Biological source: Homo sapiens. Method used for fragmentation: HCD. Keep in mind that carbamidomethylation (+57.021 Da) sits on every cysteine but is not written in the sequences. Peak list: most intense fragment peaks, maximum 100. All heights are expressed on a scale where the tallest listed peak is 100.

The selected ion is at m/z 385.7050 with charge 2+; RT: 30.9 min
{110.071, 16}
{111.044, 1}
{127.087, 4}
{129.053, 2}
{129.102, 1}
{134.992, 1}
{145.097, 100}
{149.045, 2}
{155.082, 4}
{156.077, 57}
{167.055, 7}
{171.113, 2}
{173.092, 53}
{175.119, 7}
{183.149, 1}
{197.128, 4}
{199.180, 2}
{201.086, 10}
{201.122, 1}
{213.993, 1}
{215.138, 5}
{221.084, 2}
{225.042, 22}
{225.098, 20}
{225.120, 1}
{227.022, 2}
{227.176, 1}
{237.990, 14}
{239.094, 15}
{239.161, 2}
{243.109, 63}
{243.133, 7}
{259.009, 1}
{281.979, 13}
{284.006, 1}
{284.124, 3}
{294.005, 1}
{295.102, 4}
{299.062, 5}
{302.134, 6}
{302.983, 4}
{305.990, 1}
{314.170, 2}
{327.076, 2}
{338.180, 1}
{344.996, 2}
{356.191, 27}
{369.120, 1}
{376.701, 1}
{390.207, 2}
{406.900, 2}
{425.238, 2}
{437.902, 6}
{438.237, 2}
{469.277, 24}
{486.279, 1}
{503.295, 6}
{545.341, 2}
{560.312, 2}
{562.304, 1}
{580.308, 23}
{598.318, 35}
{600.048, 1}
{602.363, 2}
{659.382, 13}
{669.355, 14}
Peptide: TAELLSH [99%]
PTMs: none
Formula: C33H55N9O12
Intensity explained: 74%
Backbone bonds with an ion: 6 of 6
Neutral mass: 769.395 Da
Stretches of unproven order: none
Peaks accounted for:
m/z 156.077: y1
m/z 243.109: y2
m/z 356.191: y3
m/z 469.277: y4
m/z 598.318: y5
m/z 669.355: y6
m/z 173.092: b2
m/z 302.134: b3
m/z 225.098: y2-18
m/z 338.180: y3-18
m/z 580.308: y5-18
m/z 155.082: b2-18
m/z 284.124: b3-18
m/z 145.097: a2
m/z 376.701: p-18(2+)
m/z 199.180: internal-LL-28
m/z 201.086: internal-AE
m/z 201.122: internal-LS
m/z 215.138: internal-EL-28
m/z 227.176: internal-LL
m/z 243.133: internal-EL
m/z 314.170: internal-AEL
m/z 110.071: imm(H)